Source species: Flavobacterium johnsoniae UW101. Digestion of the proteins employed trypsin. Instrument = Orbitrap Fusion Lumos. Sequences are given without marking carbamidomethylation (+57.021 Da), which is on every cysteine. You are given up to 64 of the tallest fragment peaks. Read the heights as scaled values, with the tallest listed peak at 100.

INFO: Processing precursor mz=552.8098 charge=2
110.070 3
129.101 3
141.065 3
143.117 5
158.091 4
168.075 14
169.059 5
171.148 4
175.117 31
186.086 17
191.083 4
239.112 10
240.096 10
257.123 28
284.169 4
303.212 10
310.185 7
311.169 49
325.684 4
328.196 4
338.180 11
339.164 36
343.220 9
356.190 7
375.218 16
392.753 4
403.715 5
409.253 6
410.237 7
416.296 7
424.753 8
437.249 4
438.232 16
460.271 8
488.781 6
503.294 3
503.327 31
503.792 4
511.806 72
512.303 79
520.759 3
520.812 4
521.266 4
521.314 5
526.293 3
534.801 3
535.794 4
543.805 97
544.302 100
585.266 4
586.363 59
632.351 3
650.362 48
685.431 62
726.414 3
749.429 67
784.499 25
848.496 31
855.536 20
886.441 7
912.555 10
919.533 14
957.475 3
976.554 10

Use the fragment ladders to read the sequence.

The precursor ion (m/z 552.8098, charge 2+) has a neutral mass of 1103.605 Da.

y ions, from the C-terminus, starting at water plus a proton (19.018):
y1 175.117: +156.099 = R
y2 303.212: +128.095 = K
y3 416.296: +113.084 = L/I
y4 503.327: +87.031 = S
y5 650.362: +147.035 = M(+15.99)
y6 749.429: +99.067 = V
y7 848.496: +99.067 = V
y8 919.533: +71.037 = A
y9 976.554: +57.021 = G
From: last y ion; to: whole peptide (MH+); difference: 128.06 = Q

b ladder as read from the N-terminus, with a proton (1.007) as the base:
b2 186.086: +185.079 = possibly A + N, or G + Q
b3 257.123: +71.037 = A
b4 356.190: +99.067 = V

QGAVVM(ox)SLKR is the matched peptide, and its calculated mass is 1103.612 Da. The steps do not tell L from I, so the letters chosen there are not shown by the ladders.

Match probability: 99%
Labelled peaks: 544.302 [p-NH3++] | 543.805 [p-H2O++] | 749.429 [y6+] | 685.431 [y6-CH4SO+] | 586.363 [y5-CH4SO+] | 650.362 [y5+] | 339.164 [b4-NH3+] | 503.327 [y4+] | 175.117 [y1+] | 848.496 [y7+] | 257.123 [b3+] | 784.499 [y7-CH4SO+] | 855.536 [y8-CH4SO+] | 186.086 [b2+] | 438.232 [b5-NH3+] | 375.218 [y6++] | 919.533 [y8+] | 168.075 [b2-H2O+] | 338.180 [b4-H2O+] | 912.555 [y9-CH4SO+] | 240.096 [b3-NH3+] | 976.554 [y9+] | 239.112 [b3-H2O+] | 303.212 [y2+] | 343.220 [y6-CH4SO++] | 424.753 [y7++] | 460.271 [y8++] | 356.190 [b4+] | 416.296 [y3+] | 488.781 [y9++] | 169.059 [b2-NH3+] | 521.314 [p-CH4SO++ isotope] | 437.249 [b5-H2O+] | 328.196 [a4+] | 325.684 [y5++] | 392.753 [y7-CH4SO++] | 158.091 [a2+] | 520.812 [p-CH4SO++] | 585.266 [b6-NH3+] | 632.351 [y5-H2O+]